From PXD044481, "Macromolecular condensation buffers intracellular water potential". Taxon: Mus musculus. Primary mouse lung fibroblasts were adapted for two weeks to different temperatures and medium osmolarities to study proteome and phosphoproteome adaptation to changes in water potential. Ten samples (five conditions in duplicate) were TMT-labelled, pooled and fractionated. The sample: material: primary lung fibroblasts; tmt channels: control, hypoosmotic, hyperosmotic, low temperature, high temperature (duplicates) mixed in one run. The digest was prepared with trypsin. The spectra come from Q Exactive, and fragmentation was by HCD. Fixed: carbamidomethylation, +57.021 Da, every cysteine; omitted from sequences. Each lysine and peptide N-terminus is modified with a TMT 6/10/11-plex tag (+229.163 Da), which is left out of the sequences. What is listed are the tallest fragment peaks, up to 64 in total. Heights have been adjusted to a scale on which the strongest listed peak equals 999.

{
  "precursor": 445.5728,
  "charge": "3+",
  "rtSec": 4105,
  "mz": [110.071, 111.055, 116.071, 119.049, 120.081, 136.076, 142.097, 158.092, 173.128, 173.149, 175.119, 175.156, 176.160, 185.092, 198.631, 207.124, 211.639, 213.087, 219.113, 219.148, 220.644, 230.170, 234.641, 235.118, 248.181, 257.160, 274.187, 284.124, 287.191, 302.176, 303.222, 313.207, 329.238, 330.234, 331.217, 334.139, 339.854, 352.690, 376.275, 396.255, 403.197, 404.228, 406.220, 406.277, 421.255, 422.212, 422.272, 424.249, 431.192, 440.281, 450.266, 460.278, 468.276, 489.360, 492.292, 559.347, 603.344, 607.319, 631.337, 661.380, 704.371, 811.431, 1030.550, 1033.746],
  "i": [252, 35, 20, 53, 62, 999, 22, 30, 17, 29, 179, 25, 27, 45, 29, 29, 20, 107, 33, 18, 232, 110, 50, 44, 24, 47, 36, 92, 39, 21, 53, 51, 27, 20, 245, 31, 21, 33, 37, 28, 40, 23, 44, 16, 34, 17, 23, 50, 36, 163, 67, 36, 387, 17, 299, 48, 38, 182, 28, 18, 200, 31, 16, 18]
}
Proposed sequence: THYPDAFVR (almost certain)
Mods: only the fixed ones | Elemental formula: C59[13C]4H92N15[15N]O16 | Monoisotopic mass: 1333.6982 Da | Error: -1.2 ppm | Explained intensity: 76% | Backbone bonds with an ion: 8 of 8 | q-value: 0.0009 | Measured neutral mass: 1333.697 Da
Fragment annotation: imm. H (110.071), imm. F (120.081), imm. Y (136.076), y1-NH3 (158.092), y1 (175.119), internal-PD-CO (185.092), internal-PD (213.087), internal-AF (219.113), intact tag (230.170), b2(2+) (234.641), y2-NH3 (257.160), y2 (274.187), internal-PDA (284.124), a1 (303.222), b1 (331.217), internal-DAF (334.139), y6(2+) (352.690), y3-NH3 (404.228), y3 (421.255), b5(2+) (422.212), internal-PDAF (431.192), a2 (440.281), b2-H2O (450.266), b2 (468.276), y4 (492.292), a3 (603.344), y5 (607.319), b3 (631.337), y6 (704.371)